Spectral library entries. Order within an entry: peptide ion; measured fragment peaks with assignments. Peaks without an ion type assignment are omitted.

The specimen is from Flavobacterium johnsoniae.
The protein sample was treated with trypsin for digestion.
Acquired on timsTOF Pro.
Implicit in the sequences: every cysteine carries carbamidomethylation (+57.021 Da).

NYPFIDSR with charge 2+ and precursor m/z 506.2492
250.117 = 5 a2
262.153 = 7 y2
278.111 = 4 b2
367.689 = 17 y6++
377.181 = 15 y3
449.222 = 5 y7++
490.260 = 4 y4
637.328 = 36 y5
717.348 = 3 y6-NH3
734.380 = 100 y6
Match probability: 0.99